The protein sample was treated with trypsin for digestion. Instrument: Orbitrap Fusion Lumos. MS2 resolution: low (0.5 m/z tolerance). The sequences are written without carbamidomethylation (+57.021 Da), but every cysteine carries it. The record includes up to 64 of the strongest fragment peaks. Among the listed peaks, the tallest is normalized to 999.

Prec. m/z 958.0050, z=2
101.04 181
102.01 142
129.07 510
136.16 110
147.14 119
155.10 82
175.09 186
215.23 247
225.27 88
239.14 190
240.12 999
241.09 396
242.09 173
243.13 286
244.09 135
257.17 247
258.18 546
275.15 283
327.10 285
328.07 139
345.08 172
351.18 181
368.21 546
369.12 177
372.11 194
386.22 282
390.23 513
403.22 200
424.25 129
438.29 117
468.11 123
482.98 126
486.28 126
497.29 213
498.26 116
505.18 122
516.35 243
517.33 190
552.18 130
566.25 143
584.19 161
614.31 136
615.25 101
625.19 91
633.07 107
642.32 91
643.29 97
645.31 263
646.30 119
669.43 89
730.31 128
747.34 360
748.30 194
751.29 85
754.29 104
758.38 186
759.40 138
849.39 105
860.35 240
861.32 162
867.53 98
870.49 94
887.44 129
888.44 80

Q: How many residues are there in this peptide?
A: Number of residues: 16.

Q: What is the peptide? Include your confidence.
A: EQQESLALEELELQKK, probability 0.99

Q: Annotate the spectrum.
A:
147.14  y1
275.15  y2
403.22  y3
516.35  y4
645.31  y5
887.44  y7
129.07  y1-H2O
257.17  y2-H2O
870.49  y7-NH3
240.12  b2-H2O
368.21  b3-H2O
584.19  b5-H2O
258.18  b2 or y2-NH3
386.22  b3 or y3-NH3
758.38  y6 or a7
646.30  y5 iso1
888.44  y7 iso1

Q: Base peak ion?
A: m/z: 240.12 | Ion: b2-H2O | Description: the first 2 residues (EQ), charge 1+ after loss of water

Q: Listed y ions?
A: y1, y2, y3, y4, y5 and y7.